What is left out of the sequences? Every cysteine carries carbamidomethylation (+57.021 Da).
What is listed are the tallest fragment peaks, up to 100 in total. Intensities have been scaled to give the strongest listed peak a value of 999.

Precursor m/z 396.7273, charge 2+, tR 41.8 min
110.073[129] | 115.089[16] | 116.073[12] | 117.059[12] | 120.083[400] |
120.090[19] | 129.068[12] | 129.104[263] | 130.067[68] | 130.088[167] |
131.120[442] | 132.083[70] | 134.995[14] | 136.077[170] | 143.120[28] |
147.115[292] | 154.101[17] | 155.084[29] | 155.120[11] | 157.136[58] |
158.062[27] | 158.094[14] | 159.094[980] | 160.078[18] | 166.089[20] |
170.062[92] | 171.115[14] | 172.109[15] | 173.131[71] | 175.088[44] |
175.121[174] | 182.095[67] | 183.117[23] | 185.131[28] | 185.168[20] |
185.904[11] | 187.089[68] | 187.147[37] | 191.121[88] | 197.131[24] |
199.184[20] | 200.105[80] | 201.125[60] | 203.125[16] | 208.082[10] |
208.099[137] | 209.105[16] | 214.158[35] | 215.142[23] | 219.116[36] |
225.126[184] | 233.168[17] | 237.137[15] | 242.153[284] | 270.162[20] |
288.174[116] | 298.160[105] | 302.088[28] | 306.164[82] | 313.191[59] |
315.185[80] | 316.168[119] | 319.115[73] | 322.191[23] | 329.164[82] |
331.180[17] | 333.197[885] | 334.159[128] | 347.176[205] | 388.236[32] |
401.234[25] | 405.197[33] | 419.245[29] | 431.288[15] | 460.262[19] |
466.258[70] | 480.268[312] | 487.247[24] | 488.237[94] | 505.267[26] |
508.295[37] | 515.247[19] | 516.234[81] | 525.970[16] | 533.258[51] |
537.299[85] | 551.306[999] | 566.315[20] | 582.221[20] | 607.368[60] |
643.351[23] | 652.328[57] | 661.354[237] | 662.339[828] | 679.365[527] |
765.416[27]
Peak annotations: 551.31 -> y4, 159.09 -> Imm-W, 333.20 -> y2, 662.34 -> y5-NH3, 679.37 -> y5, 120.08 -> Imm-F, 480.27 -> y3, 147.12 -> y1, 242.15 -> b2, 129.10 -> y1-H2O, 347.18 -> QAF internal, 225.13 -> b2-NH3, 130.09 -> y1-NH3, 334.16 -> FW internal, 316.17 -> y2-NH3, 191.12 -> AF-CO internal, 306.16 -> FW-CO internal, 200.11 -> QA internal, 315.19 -> y2-H2O, 313.19 -> b3, 533.26 -> QAFW internal, 219.12 -> AF internal, 214.16 -> a2, 405.20 -> AFW internal, 460.26 -> b4, 172.11 -> QA-CO internal
Best match: IQAFWK
Est. probability: 0.95
Calculated monoisotopic mass: 791.4330 Da
Precursor error: +8.9 ppm

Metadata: Organism of origin: Homo sapiens. Enzymatic digestion was performed using trypsin. The experiment used HCD for fragmentation.